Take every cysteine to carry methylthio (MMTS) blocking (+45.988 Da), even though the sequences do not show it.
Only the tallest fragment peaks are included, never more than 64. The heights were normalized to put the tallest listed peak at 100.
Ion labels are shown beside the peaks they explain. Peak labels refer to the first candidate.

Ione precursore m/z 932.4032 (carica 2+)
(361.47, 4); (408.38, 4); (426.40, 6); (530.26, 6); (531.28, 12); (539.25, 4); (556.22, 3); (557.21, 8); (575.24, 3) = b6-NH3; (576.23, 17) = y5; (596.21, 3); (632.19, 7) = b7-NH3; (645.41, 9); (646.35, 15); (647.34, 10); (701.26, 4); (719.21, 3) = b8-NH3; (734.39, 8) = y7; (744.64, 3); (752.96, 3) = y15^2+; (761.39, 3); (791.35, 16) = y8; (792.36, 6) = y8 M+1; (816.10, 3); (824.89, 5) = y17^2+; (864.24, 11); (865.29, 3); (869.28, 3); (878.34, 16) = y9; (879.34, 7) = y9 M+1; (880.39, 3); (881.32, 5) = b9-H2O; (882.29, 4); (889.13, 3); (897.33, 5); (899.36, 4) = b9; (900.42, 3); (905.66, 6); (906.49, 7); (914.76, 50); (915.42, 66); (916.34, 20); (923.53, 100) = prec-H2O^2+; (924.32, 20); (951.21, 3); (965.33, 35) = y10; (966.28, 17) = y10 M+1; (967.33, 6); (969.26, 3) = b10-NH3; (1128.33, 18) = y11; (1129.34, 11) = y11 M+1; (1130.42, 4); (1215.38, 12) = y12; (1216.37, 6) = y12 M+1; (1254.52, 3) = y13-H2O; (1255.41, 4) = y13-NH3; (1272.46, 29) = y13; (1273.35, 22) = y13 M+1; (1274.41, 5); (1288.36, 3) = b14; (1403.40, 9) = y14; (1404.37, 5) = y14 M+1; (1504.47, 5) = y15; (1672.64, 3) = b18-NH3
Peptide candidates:
- QSGSTMGSYSSGSASQSVR [0.90]
Modifications: none
Taxon: Bemisia tabaci
Measured neutral mass: 1862.792 Da
Order taken from the database: Q1-S2, G3-S4, S13-A14, S15-R19

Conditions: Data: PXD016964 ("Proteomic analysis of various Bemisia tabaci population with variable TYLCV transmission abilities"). Sample: Bemisia tabaci. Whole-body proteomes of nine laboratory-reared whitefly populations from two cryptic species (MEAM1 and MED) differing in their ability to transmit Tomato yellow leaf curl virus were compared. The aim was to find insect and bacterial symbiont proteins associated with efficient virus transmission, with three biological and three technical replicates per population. The sample: material: whole adult insects; medium: cotton seedlings. Proteolytic enzyme: trypsin. Instrument used: LTQ Orbitrap Velos. The fragment scans are low resolution (about ±0.5 m/z).